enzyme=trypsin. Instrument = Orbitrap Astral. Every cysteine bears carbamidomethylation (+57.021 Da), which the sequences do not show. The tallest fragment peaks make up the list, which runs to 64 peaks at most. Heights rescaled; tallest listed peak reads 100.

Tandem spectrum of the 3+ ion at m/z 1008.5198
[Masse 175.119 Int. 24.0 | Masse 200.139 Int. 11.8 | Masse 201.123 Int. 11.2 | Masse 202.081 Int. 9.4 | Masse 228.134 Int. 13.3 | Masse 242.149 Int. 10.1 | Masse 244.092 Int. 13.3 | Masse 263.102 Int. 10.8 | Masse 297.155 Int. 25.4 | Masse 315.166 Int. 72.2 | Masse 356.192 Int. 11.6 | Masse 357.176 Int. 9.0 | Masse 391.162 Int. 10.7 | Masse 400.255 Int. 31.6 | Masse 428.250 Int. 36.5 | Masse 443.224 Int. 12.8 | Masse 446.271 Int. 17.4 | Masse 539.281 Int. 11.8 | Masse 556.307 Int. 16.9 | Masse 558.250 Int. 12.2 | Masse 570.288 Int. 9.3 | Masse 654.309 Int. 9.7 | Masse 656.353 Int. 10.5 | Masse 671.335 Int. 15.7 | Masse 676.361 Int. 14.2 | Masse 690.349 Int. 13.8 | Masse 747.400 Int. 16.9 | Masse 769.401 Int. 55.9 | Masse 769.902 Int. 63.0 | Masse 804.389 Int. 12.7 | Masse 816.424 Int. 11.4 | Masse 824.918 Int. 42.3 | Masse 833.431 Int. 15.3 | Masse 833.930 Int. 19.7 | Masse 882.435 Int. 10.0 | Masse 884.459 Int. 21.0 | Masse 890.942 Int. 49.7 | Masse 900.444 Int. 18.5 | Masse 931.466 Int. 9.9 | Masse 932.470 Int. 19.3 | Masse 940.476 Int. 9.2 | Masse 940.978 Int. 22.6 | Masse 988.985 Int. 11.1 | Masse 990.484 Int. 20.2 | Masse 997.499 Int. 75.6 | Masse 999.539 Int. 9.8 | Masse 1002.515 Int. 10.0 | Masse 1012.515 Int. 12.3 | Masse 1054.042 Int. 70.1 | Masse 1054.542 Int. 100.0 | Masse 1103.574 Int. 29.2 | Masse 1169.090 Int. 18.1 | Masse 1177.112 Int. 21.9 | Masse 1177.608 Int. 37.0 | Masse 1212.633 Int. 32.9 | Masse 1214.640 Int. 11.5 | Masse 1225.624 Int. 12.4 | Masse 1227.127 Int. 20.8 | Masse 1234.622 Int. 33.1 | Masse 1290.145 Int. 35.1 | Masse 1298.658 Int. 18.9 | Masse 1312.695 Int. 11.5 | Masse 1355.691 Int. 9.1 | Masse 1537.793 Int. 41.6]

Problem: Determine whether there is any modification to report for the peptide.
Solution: No, none to report.

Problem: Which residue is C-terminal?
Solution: Arginine [R].

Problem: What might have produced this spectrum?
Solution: ISNLQDFVLNVDQPEVSLQHATESALR
How sure: 99%

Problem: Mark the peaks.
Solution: [(175.119, "y1+ +R"), (446.271, "y4+ +SAL"), (676.361, "y6+ +TE"), (747.400, "y7+ +A"), (884.459, "y8+ +H"), (1012.515, "y9+ +Q"), (1212.633, "y11+ +SL"), (656.353, "y12++ +V"), (1537.793, "y14+ +PE"), (769.401, "y14++"), (833.431, "y15++ +Q"), (890.942, "y16++ +D"), (940.476, "y17++ +V"), (997.499, "y18++ +N"), (1054.042, "y19++ +L"), (1103.574, "y20++ +V"), (1177.112, "y21++ +F"), (1234.622, "y22++ +D"), (1298.658, "y23++ +Q"), (201.123, "b2+ +IS"), (315.166, "b3+ +N"), (428.250, "b4+ +L"), (556.307, "b5+ +Q"), (671.335, "b6+ +D"), (824.918, "y15-NH3++"), (882.435, "y16-NH3++"), (931.466, "y17-H2O++"), (988.985, "y18-NH3++"), (1225.624, "y22-H2O++"), (1290.145, "y23-NH3++"), (297.155, "b3-H2O+"), (539.281, "b5-NH3+"), (654.309, "b6-NH3+"), (900.444, "b8-NH3+"), (400.255, "a4+"), (1002.515, "parent-H2O+++"), (200.139, "internal-NL-CO"), (202.081, "internal-SN"), (228.134, "internal-NL"), (242.149, "internal-LQ"), (244.092, "internal-QD"), (263.102, "internal-DF"), (356.192, "internal-NLQ"), (357.176, "internal-LQD"), (391.162, "internal-QDF"), (443.224, "internal-SNLQ"), (769.902, "y14++ 13C"), (833.930, "y15++ 13C"), (1054.542, "y19++ 13C"), (1177.608, "y21++ 13C")]

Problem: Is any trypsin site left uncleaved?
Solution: It has none.